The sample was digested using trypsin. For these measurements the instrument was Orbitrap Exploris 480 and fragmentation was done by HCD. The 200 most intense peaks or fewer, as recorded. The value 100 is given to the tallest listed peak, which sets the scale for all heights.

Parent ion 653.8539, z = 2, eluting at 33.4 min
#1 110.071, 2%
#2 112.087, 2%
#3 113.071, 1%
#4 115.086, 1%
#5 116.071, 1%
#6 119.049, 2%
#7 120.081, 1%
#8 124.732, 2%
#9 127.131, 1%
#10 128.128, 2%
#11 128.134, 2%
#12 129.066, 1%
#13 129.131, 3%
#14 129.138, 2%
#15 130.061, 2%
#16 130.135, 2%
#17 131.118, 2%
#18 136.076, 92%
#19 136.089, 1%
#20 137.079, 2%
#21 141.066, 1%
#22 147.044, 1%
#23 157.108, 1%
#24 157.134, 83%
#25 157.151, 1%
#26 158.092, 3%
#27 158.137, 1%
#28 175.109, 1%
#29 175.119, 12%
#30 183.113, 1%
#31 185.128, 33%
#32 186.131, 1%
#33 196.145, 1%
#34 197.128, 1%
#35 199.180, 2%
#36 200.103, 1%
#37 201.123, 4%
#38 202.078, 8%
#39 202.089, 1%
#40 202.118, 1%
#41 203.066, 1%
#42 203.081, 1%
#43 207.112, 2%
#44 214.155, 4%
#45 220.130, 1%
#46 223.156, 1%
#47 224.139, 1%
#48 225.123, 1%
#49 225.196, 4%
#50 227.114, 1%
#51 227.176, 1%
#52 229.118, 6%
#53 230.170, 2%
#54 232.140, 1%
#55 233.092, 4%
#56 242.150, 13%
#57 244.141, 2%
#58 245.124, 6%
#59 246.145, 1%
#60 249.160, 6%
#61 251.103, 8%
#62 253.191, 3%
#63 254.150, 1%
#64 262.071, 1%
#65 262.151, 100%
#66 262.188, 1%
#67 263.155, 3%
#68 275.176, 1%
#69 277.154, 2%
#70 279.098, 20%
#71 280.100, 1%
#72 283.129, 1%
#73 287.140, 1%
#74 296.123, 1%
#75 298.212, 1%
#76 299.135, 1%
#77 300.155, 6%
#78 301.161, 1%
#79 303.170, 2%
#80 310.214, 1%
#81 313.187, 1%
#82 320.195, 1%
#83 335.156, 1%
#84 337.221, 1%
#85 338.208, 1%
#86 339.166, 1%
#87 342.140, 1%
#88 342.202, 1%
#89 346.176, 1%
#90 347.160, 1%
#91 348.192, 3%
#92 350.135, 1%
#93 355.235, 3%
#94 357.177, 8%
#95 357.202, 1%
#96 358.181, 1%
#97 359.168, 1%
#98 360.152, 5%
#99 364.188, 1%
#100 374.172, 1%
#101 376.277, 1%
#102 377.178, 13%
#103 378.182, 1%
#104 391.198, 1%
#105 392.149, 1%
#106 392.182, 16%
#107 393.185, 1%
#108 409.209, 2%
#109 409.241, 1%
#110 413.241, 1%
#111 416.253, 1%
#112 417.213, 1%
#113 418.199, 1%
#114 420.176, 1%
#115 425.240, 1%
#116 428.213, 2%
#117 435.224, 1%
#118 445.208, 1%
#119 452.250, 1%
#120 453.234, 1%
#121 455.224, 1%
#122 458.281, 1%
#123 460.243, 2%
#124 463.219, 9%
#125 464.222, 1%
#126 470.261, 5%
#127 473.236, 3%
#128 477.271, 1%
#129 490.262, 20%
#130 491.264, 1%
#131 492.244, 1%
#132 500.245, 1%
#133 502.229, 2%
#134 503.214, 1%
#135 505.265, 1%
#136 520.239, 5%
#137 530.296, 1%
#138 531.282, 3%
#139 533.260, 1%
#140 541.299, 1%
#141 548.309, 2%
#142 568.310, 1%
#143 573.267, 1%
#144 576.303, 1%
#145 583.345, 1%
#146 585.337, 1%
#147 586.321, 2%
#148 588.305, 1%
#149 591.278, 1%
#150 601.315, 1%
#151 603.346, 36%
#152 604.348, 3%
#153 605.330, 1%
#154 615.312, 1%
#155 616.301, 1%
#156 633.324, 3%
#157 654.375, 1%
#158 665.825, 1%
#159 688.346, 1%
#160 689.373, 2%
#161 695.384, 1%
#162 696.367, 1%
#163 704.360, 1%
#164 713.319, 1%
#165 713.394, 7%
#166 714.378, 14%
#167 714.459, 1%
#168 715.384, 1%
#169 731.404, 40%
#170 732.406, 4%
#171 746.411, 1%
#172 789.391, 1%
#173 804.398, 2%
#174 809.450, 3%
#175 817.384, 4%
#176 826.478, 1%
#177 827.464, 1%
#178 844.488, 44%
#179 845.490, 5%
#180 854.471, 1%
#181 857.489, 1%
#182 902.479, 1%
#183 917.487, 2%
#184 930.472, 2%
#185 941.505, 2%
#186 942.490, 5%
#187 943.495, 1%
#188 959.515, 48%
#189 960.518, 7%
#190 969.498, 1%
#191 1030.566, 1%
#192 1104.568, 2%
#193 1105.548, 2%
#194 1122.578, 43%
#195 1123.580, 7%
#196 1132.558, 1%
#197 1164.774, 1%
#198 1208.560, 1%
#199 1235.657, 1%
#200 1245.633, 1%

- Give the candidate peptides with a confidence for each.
  ALYDLQIIDSR [99%]

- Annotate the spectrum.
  [(112.087, "imm R-NH3"), (127.131, "reporter ion"), (128.128, "reporter ion"), (128.134, "reporter ion"), (129.131, "reporter ion"), (129.138, "reporter ion"), (130.135, "reporter ion"), (136.076, "imm Y"), (137.079, "imm Y 13C"), (157.108, "y1-H2O"), (157.134, "a2"), (158.092, "y1-NH3"), (158.137, "a2 13C"), (175.119, "y1"), (185.128, "b2"), (186.131, "b2 13C"), (199.180, "internal II-CO"), (201.123, "internal DL-CO"), (203.066, "internal DS"), (214.155, "internal LQ-CO"), (227.176, "internal II"), (229.118, "internal DL"), (242.150, "internal LQ"), (244.141, "y2-H2O"), (245.124, "y2-NH3"), (249.160, "internal LY-CO"), (251.103, "internal YD-CO"), (262.151, "y2"), (263.155, "y2 13C"), (277.154, "internal LY"), (279.098, "internal YD"), (280.100, "internal YD 13C"), (320.195, "a3"), (342.202, "internal IID"), (348.192, "b3"), (355.235, "internal LQI"), (357.177, "internal DLQ"), (357.202, "y6-H2O^2"), (358.181, "internal DLQ 13C"), (359.168, "y3-H2O"), (360.152, "y3-NH3"), (377.178, "y3"), (378.182, "y3 13C"), (392.182, "internal LYD"), (393.185, "internal LYD 13C"), (435.224, "a4"), (445.208, "b4-H2O"), (463.219, "b4"), (464.222, "b4 13C"), (470.261, "internal DLQI"), (473.236, "y4-NH3"), (490.262, "y4"), (491.264, "y4 13C"), (505.265, "internal LYDL"), (520.239, "internal YDLQ"), (548.309, "a5"), (576.303, "b5"), (585.337, "y5-H2O"), (586.321, "y5-NH3"), (603.346, "y5"), (604.348, "y5 13C"), (704.360, "b6"), (713.394, "y6-H2O"), (714.378, "y6-NH3"), (715.384, "y6-NH3 13C"), (731.404, "y6"), (732.406, "y6 13C"), (826.478, "y7-H2O"), (827.464, "y7-NH3"), (844.488, "y7"), (845.490, "y7 13C"), (941.505, "y8-H2O"), (942.490, "y8-NH3"), (943.495, "y8-NH3 13C"), (959.515, "y8"), (960.518, "y8 13C"), (1104.568, "y9-H2O"), (1105.548, "y9-NH3"), (1122.578, "y9"), (1123.580, "y9 13C"), (1235.657, "y10")]